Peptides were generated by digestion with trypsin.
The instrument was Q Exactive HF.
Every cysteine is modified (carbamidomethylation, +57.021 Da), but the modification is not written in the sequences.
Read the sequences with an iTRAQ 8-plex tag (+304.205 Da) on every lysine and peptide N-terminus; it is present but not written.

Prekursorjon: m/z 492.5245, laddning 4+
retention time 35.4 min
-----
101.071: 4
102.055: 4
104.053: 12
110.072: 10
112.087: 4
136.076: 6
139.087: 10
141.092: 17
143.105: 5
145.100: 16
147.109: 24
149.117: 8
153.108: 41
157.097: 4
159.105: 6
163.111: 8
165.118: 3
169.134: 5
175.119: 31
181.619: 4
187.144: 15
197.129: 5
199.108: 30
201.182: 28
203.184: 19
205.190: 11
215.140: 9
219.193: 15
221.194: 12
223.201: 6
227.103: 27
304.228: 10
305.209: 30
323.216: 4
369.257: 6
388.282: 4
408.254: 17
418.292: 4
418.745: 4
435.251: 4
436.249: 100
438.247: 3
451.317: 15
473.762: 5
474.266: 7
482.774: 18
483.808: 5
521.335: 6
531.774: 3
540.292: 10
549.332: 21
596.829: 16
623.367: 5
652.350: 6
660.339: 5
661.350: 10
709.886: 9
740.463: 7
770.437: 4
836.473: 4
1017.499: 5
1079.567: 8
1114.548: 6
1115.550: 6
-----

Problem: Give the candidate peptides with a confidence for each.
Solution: MLPEIDQNKDR, probability 99%

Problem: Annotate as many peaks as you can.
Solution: 175.119 is y1 | 836.473 is y4 | 418.745 is y4 2+ | 482.774 is y5 2+ | 1079.567 is y6 | 540.292 is y6 2+ | 596.829 is y7 2+ | 661.350 is y8 2+ | 709.886 is y9 2+ | 436.249 is b1 | 549.332 is b2 | 473.762 is y5-H2O 2+ | 474.266 is y5-NH3 2+ | 531.774 is y6-NH3 2+ | 652.350 is y8-H2O 2+ | 408.254 is a1 | 521.335 is a2 | 101.071 is imm Q | 102.055 is imm E | 104.053 is imm M | 112.087 is imm R-NH3 | 305.209 is whole tag

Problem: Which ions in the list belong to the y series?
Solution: y1, y4, y5, y6, y7, y8 and y9.